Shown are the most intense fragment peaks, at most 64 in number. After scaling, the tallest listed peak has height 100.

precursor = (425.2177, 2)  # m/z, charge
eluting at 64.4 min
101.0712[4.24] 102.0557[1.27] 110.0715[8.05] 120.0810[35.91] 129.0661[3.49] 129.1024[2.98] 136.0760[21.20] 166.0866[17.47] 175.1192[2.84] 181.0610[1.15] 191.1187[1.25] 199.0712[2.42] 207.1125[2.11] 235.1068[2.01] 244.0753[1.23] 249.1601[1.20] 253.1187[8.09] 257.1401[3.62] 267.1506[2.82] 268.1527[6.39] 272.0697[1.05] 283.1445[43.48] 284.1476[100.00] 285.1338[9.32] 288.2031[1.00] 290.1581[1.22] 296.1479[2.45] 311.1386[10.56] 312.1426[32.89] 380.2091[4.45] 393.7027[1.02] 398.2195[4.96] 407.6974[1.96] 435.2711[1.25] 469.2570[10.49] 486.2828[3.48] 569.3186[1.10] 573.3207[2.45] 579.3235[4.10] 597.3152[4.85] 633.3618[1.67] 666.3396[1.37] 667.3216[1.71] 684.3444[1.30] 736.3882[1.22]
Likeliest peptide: HFLAQSF
Confidence in the match: 98%
Modified residues: none
Calculated monoisotopic mass: 848.4181 Da
Intensity explained: 32%
Bond coverage: 5 of 6
Neutral mass: 848.421 Da
Peptide ends: one end was not made by the enzyme
Identified fragments: immonium F 120.0810, y1 166.0866, b4 469.2570, b2 285.1338, y2 253.1187, immonium H 110.0715, b3 398.2195, b5 597.3152, b3-H2O 380.2091, immonium Q 101.0712, a2 257.1401, y2-H2O 235.1068, b6-NH3 667.3216, b6-H2O 666.3396, b6 684.3444, b5-H2O^2+ 290.1581, a5 569.3186

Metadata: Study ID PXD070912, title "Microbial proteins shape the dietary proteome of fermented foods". Experimental condition: material: tempeh; extract: SDS lysate, S-Trap tryptic peptides. Proteins were cut into peptides with trypsin. Instrument: Orbitrap Exploris 480, HCD.